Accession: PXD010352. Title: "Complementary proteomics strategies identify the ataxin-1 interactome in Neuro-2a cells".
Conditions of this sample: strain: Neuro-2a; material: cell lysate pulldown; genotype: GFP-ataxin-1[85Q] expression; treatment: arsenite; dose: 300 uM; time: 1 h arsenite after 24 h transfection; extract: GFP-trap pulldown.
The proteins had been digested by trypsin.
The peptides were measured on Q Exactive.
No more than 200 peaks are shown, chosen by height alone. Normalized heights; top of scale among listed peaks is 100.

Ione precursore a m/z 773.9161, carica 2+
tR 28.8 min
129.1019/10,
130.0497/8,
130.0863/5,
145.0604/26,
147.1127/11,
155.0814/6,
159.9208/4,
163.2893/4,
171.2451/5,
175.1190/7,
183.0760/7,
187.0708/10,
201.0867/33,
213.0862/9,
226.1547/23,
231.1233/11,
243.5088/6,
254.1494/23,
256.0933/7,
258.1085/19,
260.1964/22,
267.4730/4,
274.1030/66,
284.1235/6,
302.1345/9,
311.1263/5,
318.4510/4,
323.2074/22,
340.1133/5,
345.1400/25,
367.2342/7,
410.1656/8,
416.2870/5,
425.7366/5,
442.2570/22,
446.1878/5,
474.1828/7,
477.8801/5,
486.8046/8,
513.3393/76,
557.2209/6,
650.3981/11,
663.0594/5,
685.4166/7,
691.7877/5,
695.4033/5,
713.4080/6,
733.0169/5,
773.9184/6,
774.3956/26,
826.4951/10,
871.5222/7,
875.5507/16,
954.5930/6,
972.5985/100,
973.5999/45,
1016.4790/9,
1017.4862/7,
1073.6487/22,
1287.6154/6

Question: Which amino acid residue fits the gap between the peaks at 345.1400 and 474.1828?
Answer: The difference is 129.0428, which corresponds to glutamate (E), residue mass 129.0426.

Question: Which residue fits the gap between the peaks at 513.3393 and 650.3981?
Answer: The distance between the peaks is 137.0588, which fits the residue mass of histidine (H), 137.0589.

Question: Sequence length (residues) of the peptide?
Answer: The peptide is 15 residues long.

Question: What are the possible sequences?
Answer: SGEAETPPKHPGVLK - 0.99

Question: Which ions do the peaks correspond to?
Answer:
ion	m/z
y1	147.1127
y2	260.1964
y4	416.2870
y5	513.3393
y6	650.3981
y8	875.5507
y9	972.5985
y9++	486.8046
y10	1073.6487
b2	145.0604
b3	274.1030
b4	345.1400
b5	474.1828
y1-H2O	129.1019
y1-NH3	130.0863
b3-H2O	256.0933
b6-H2O	557.2209
b10-H2O	1016.4790
a5	446.1878
p++	773.9184
int. PG	155.0814
int. EA-H2O	183.0760
int. GE	187.0708
int. EA	201.0867
int. PK	226.1547
int. PGV	254.1494
int. GEA	258.1085
int. AET-H2O	284.1235
int. AET	302.1345
int. PPK	323.2074
int. PGVL	367.2342
y9 isotope	973.5999
b10-H2O isotope	1017.4862

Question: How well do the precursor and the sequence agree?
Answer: By calculation the m/z is 773.9148, which means an error of +1.6 ppm.

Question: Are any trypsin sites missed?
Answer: The count is 1, after K9.

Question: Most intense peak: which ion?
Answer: m/z 972.5985 corresponds to y9, i.e. the last 9 residues (PPKHPGVLK), charge 1+.

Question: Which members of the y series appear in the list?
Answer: y1, y2, y4, y5, y6, y8, y9 and y10.